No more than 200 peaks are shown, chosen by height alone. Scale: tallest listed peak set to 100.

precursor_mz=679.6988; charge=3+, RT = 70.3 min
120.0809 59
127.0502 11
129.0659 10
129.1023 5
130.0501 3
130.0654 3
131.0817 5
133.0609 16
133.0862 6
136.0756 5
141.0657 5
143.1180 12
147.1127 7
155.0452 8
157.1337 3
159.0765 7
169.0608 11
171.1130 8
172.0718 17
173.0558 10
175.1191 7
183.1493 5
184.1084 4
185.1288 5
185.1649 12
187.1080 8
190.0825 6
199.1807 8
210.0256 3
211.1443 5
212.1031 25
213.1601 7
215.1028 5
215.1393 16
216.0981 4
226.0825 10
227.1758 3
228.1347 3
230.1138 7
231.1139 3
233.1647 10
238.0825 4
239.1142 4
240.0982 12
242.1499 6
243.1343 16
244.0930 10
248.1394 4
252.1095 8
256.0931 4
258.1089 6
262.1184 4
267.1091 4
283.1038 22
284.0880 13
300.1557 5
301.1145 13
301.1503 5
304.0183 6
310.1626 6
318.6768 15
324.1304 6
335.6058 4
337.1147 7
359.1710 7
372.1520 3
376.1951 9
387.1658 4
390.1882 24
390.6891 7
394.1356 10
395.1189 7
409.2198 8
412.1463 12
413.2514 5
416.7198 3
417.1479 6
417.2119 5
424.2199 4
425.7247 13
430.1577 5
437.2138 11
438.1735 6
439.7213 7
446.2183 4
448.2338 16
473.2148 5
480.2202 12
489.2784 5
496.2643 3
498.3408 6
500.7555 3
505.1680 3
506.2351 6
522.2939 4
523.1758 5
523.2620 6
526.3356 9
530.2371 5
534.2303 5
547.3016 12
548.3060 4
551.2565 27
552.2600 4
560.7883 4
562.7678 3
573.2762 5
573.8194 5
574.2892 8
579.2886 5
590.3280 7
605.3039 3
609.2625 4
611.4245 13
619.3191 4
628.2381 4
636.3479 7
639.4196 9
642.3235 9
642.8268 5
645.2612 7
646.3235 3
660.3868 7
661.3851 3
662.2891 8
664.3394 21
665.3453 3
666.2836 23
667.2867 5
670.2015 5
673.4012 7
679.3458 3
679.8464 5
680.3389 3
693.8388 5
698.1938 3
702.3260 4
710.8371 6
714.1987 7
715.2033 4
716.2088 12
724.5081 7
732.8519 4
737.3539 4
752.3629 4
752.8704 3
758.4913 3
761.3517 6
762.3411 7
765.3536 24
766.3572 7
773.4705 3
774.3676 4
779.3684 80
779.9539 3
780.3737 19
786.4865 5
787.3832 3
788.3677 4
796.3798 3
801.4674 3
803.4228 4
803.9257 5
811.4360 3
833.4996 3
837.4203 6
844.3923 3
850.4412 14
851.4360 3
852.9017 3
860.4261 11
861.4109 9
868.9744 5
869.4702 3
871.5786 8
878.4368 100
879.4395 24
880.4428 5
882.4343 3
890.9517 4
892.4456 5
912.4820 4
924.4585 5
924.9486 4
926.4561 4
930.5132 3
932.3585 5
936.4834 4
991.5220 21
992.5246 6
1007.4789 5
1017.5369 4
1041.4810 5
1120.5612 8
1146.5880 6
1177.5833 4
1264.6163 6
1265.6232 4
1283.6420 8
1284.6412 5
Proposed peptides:
- ASAALQLVHEDEILVGLCR, 0.90
Matched intensity: 11%
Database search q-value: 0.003
From protein: NACHT, LRR and PYD domains-containing protein 11 (NLRP11, P59045)
Taxon: Homo sapiens
Order taken from the database: A1-S2, L5-V8, D11-E12, G16-C18
Assigned peaks: b3-H2O+ at 212.1031 | y4+ at 448.2338 | y5+ at 547.3016 | y11++ at 642.3235 | y11+ at 1283.6420 | b3+ at 230.1138 | y6+ at 660.3868 | b2+ at 159.0765 | y1+ at 175.1191 | y10+ at 1146.5880 | b12+ at 1264.6163 | b2-H2O+ at 141.0657 | b4+ at 301.1503 | y14-H2O++ M+1 at 803.9257 | y11+ M+1 at 1284.6412 | y11++ M+1 at 642.8268 | y15++ at 868.9744 | a2+ at 131.0817 | y14-H2O++ at 803.4228 | b12+ M+1 at 1265.6232 | y5+ M+1 at 548.3060 | y9+ at 1017.5369 | y9-NH3++ at 500.7555 | y15++ M+1 at 869.4702 | y6+ M+1 at 661.3851 | y7+ at 773.4705

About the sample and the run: Species of origin: Homo sapiens. The sample: material: oocyte (single cell); time: germinal vesicle stage; treatment: none (immature). The proteins underwent trypsin digestion. The measurements used Q Exactive HF as the mass spectrometer and HCD for fragmentation.